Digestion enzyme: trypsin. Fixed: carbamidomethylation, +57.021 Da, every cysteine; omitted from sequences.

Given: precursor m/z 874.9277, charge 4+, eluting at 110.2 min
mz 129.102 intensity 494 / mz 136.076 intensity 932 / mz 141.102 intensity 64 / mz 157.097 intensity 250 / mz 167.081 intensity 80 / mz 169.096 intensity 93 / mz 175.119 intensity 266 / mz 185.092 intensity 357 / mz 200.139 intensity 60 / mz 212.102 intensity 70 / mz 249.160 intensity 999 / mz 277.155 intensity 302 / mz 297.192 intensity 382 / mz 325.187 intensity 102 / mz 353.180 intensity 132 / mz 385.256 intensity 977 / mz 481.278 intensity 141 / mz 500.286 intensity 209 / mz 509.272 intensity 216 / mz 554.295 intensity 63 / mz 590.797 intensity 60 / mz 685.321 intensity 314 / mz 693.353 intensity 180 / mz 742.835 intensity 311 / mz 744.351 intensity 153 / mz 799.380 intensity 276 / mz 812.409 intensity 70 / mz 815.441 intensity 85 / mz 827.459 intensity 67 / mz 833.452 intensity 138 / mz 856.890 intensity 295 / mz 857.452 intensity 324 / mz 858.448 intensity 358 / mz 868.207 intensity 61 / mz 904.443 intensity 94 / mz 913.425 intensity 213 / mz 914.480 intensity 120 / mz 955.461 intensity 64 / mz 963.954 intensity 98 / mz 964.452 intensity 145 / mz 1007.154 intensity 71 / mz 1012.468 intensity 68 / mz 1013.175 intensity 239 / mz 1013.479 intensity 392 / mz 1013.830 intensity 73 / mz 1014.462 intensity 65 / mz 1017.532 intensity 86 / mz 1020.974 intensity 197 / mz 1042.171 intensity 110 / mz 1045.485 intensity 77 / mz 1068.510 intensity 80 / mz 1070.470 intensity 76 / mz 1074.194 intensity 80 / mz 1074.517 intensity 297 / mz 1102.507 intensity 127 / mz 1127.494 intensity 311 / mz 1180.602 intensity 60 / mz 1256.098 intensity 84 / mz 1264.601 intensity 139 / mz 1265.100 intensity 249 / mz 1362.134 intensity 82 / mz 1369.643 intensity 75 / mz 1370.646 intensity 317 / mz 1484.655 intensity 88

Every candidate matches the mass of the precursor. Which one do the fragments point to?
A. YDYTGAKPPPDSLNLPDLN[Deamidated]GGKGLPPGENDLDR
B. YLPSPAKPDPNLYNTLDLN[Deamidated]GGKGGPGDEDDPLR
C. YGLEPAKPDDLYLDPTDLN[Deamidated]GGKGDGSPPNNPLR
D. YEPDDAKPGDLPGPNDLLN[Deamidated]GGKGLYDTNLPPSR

Candidate B.

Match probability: 99%
Peaks accounted for:
  136.076 Imm-Y
  141.102 int. PA-CO
  157.097 int. PS-CO
  167.081 int. PS-H2O
  169.096 int. PA
  175.119 y1
  185.092 int. PS
  200.139 int. AK
  212.102 int. PN
  249.160 a2
  277.155 b2
  297.192 int. PAK
  325.187 int. PNL
  353.180 int. PSPA
  385.256 y3
  481.278 int. PSPAK
  500.286 y4
  509.272 int. PAKPD
  590.797 b11++
  685.321 y14++
  742.835 y15++
  744.351 y6
  799.380 y16++
  856.890 y17++
  913.425 y18++
  963.954 y19++
  964.452 y19++ iso1
  1012.468 y20-NH3++
  1020.974 y20++
  1070.470 y10
  1074.194 y31+++
  1102.507 y21++
  1127.494 y11
  1180.602 b11
  1256.098 y24-NH3++
  1264.601 y24++
  1265.100 y24++ iso1
  1362.134 y26-NH3++
  1369.643 y14
  1370.646 y26++
  1484.655 y15